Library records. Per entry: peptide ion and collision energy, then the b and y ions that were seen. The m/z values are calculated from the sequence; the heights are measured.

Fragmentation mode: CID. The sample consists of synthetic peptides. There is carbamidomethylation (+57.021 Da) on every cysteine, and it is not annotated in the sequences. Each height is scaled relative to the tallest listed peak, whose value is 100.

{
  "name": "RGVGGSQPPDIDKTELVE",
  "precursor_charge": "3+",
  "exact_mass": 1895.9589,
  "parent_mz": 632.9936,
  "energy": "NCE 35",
  "moz": [247.129,313.198,370.220,514.273,532.778,579.798,590.303,642.332,704.863,718.398,769.384,825.926,833.425,875.460,946.509,1158.589],
  "I": [3,1,3,1,4,2,1,26,1,1,7,57,3,100,1,3],
  "annotation": ["y2","b3","b4","b6","b11^2","y10^2","y5","b7","b14^2","y6","b15^2","b16^2","y7","b17^2","y8","y10"]
}

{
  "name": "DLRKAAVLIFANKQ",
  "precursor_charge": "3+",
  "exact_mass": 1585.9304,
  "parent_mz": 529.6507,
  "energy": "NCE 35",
  "moz": [229.118,275.171,304.164,328.198,360.706,377.732,385.219,389.214,417.248,434.274,460.251,490.816,513.314,564.350,584.352,599.869,607.320,655.389,656.890,720.404,754.457,833.488,867.541,980.625,1198.731],
  "I": [3,3,4,2,7,14,12,11,4,43,34,61,5,25,3,13,100,8,8,86,17,8,12,4,1],
  "annotation": ["b2","y2","y5^2","b6^2","y6^2","b7^2","b3","y3","y7^2","b8^2","y4","b9^2","b4","b10^2","b5","b11^2","y5","b6","b12^2","y6","b7","y7","b8","b9","b11"]
}

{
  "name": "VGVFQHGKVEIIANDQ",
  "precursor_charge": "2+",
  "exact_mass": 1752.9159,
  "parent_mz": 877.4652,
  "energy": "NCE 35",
  "moz": [262.103,376.146,447.183,531.293,541.293,560.267,597.835,612.323,654.377,668.352,673.352,676.352,689.896,725.373,746.917,749.886,799.420,802.394,804.431,827.931,853.468,901.463,952.536,1029.557,1081.579,1086.579,1194.663,1223.638,1307.747,1351.696,1378.784,1492.827,1607.854],
  "I": [2,5,13,2,1,12,7,1,15,15,8,4,14,4,19,7,2,8,100,3,7,2,8,3,16,11,42,10,62,1,20,2,2],
  "annotation": ["y2","y3","y4","b5","b10^2","y5","b11^2","y11^2","b12^2","b6","y6","y12^2","b13^2","b7","b14^2","y13^2","y14^2","y7","b15^2","y15^2","b8","y8","b9","y9","b10","y10","b11","y11","b12","y12","b13","b14","b15"]
}

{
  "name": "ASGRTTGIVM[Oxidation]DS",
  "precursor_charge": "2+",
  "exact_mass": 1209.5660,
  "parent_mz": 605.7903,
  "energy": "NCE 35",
  "moz": [221.077,368.112,372.199,422.238,467.181,473.247,495.755,498.245,526.756,553.269,570.272,574.294,580.265,631.316,637.286,738.334,744.400,839.382,843.468,990.504,995.483,1052.504],
  "I": [3,32,4,4,52,10,34,2,5,69,3,23,3,5,7,5,100,3,78,14,2,2],
  "annotation": ["y2","y3","b4","b9^2","y4","b5","b10^2","y9^2","y10^2","b11^2","y11^2","b6","y5","b7","y6","y7","b8","y8","b9","b10","y9","y10"]
}

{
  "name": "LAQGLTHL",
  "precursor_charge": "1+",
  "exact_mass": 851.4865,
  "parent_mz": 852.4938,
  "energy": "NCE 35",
  "moz": [269.161,313.187,370.208,483.293,540.314,584.340,668.373,721.399,739.410],
  "I": [16,1,30,7,26,10,13,100,34],
  "annotation": ["y2","b3","y3","y4","y5","b6","y6","b7","y7"]
}